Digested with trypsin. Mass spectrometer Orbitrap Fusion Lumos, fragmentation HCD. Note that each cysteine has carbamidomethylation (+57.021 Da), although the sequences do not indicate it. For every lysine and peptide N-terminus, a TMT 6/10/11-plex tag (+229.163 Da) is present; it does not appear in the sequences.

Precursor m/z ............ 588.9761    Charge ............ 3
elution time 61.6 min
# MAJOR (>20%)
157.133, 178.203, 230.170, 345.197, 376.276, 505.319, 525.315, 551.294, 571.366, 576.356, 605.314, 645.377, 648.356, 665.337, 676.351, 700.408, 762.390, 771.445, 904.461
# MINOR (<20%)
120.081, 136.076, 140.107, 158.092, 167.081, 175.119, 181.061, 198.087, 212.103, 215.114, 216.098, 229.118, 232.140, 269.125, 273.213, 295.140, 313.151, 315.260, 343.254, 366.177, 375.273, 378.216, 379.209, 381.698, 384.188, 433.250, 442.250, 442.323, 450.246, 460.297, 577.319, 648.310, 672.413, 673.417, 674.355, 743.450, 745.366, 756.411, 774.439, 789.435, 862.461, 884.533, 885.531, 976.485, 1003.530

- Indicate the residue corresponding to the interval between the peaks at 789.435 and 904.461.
  It works out to 115.026, which fits aspartate (D) (residue mass 115.027).

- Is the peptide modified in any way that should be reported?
  Modifications to report: none.

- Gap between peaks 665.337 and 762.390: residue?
  Gap: 97.053 | Match: proline (P) | Residue mass: 97.053

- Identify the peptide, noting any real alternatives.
  DPYALDVPNTAFGR
Confidence: 99%

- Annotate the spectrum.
  175.119 is y1, 232.140 is y2, 379.209 is y3, 450.246 is y4, 551.294 is y5, 665.337 is y6, 762.390 is y7, 381.698 is y7(2+), 976.485 is y9, 345.197 is b1, 442.250 is b2, 605.314 is b3, 676.351 is b4, 789.435 is b5, 904.461 is b6, 1003.530 is b7, 158.092 is y1-NH3, 215.114 is y2-NH3, 648.310 is y6-NH3, 745.366 is y7-NH3, 577.319 is a3, 648.356 is a4, 198.087 is internal-NT-H2O, 212.103 is internal-PN, 216.098 is internal-NT, 229.118 is internal-LD, 295.140 is internal-PNT-H2O, 313.151 is internal-PNT, 384.188 is internal-PNTA, 120.081 is Imm-F, 136.076 is Imm-Y, 230.170 is intact tag

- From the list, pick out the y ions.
  y1, y2, y3, y4, y5, y6, y7 and y9.

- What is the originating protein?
  Melanoma inhibitory activity protein 2 (Mia2, Q91ZV0), residues 1096 to 1109.

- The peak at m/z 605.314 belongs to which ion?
  It is b3 at m/z 605.314: the first 3 residues (DPY), charge 1+.